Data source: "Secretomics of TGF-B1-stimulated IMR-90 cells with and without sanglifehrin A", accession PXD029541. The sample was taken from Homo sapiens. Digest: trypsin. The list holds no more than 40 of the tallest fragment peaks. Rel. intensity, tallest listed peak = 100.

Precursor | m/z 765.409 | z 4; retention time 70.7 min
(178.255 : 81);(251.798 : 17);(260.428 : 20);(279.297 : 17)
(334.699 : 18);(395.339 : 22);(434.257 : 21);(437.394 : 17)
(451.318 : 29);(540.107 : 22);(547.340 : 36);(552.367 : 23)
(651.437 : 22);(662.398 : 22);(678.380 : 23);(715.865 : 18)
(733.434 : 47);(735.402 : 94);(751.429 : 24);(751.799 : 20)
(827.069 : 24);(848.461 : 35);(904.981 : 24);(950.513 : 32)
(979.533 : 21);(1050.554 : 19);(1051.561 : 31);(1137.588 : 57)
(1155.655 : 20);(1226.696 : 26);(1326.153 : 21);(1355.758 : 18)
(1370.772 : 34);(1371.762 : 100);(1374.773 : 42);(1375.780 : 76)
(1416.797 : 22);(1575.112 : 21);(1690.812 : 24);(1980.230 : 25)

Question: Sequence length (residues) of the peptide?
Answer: Its length is 21 residues.

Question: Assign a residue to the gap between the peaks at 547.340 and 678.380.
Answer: gap=131.040; residue=methionine (M); residue mass=131.040

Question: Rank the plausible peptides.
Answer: [TMTpro]-ELMGPWNK[TMTpro]DEISTTDAIFVQR 99%

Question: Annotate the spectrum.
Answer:
434.257  b1
547.340  b2
662.398  y5
678.380  b3
733.434  y6
735.402  b4
848.461  y7
904.981  b10(2+)
1050.554  y9
1137.588  y10

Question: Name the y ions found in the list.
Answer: y5, y6, y7, y9 and y10.

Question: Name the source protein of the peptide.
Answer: Plasminogen activator inhibitor 1 (SERPINE1, P05121), residues 104 to 124.